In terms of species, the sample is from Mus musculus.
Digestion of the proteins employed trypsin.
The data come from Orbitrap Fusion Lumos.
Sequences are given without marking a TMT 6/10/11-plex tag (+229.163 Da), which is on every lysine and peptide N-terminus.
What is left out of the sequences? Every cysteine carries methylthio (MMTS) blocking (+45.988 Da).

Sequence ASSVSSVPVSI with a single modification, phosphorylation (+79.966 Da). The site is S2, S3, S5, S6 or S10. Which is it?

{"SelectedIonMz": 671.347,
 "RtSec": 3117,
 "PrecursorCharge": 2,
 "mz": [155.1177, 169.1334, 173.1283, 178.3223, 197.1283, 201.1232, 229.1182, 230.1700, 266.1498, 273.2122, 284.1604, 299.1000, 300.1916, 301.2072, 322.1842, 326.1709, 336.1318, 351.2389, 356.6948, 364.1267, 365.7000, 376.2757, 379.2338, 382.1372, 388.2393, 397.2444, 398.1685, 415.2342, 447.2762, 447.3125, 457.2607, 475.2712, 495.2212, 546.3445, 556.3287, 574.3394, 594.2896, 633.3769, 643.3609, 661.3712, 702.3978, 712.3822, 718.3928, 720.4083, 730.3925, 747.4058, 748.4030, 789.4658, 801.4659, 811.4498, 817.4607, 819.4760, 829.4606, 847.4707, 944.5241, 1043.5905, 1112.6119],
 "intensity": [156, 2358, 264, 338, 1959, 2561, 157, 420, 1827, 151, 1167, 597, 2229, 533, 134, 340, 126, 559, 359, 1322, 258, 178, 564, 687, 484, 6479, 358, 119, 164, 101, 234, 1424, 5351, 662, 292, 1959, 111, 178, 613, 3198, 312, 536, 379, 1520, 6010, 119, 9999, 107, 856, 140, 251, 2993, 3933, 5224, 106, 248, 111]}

The modification is located at S10, i.e. ASSVSSVPVS(ph)I. S10 fits y_4+ at 495.2212, b_6+ at 748.4030 and b_7+ at 847.4707; the alternative, S6, fails to. Compatible with y_4+ at 495.2212, b_6+ at 748.4030 and b_7+ at 847.4707: S10. Not compatible: S5. Agreement with y_4+ at 495.2212, b_6+ at 748.4030 and b_7+ at 847.4707 is found for S10 but not for S3.

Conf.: 99%
Ion assignments: 299.1000 (y_2+), 398.1685 (y_3+), 495.2212 (y_4+), 594.2896 (y_5+), 301.2072 (b_1+), 388.2393 (b_2+), 475.2712 (b_3+), 574.3394 (b_4+), 661.3712 (b_5+), 748.4030 (b_6+), 847.4707 (b_7+), 944.5241 (b_8+), 1043.5905 (b_9+), 201.1232 (y_2-H3PO4+), 300.1916 (y_3-H3PO4+), 397.2444 (y_4-H3PO4+), 457.2607 (b_3-H2O+), 556.3287 (b_4-H2O+), 643.3609 (b_5-H2O+), 730.3925 (b_6-H2O+), 829.4606 (b_7-H2O+), 1112.6119 (b_10-H3PO4+), 273.2122 (a_1+), 447.2762 (a_3+), 546.3445 (a_4+), 633.3769 (a_5+), 720.4083 (a_6+), 819.4760 (a_7+), 169.1334 (VP-CO internal), 197.1283 (VP internal), 266.1498 (SVP-H2O internal), 284.1604 (SVP internal), 364.1267 (PVS(ph) internal), 230.1700 (whole tag)